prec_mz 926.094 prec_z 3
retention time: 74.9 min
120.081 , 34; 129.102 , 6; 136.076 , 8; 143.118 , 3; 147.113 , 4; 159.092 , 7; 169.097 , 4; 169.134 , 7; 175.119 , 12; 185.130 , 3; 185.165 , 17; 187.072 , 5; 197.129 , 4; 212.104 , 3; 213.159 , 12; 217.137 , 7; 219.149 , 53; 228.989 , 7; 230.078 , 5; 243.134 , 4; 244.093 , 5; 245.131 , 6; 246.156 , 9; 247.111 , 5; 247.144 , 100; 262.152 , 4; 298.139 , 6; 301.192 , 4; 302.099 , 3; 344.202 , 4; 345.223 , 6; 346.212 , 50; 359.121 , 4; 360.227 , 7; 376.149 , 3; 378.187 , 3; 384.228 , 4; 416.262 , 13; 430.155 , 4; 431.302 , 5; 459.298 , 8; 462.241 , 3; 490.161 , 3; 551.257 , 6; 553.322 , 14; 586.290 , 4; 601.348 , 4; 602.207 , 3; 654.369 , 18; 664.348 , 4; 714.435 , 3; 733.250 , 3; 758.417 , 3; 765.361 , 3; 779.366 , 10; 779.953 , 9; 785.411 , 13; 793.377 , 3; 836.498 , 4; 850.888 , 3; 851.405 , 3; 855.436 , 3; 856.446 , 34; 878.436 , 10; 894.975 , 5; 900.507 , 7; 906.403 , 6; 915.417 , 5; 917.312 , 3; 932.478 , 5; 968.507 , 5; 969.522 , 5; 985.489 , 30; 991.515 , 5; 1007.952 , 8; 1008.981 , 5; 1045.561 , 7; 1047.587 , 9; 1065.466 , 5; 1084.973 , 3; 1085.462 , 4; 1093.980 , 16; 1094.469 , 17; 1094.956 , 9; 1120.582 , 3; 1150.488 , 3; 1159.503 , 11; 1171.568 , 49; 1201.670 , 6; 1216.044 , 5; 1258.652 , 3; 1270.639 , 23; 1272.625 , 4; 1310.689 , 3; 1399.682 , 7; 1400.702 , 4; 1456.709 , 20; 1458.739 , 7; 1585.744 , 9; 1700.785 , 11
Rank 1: VFVIMGDGEQDEGEVWEAMTHAVAR (confidence 99%)
PTMs: none
Ions assigned: 175.119 [y1 +R], 246.156 [y2 +A], 345.223 [y3 +V], 416.262 [y4 +A], 553.322 [y5 +H], 654.369 [y6 +T], 785.411 [y7 +M], 856.446 [y8 +A], 985.489 [y9 +E], 1171.568 [y10 +W], 586.290 [y10++], 1270.639 [y11 +V], 1399.682 [y12 +E], 1456.709 [y13 +G], 1585.744 [y14 +E], 793.377 [y14++], 1700.785 [y15 +D], 850.888 [y15++], 1007.952 [y18++ +GEQ], 1065.466 [y19++ +D], 1093.980 [y20++ +G], 1159.503 [y21++ +M], 1216.044 [y22++ +I], 247.144 [b2 +VF], 346.212 [b3 +V], 459.298 [b4 +I], 906.403 [y16-NH3++], 1084.973 [y20-H2O++], 1085.462 [y20-NH3++], 1150.488 [y21-H2O++], 219.149 [a2], 431.302 [a4], 185.165 [int VI-CO], 187.072 [int GE], 213.159 [int VI], 217.137 [int IM-CO], 230.078 [int GDG], 244.093 [int QD], 245.131 [int IM], 302.099 [int DGE], 344.202 [int VIM], 359.121 [int GDGE], 360.227 [int FVI], 430.155 [int DGEQ], 120.081 [F immonium], 159.092 [W immonium]

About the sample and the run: Protease: trypsin. Peptides were fragmented with HCD and the spectra were recorded on Orbitrap Exploris 480.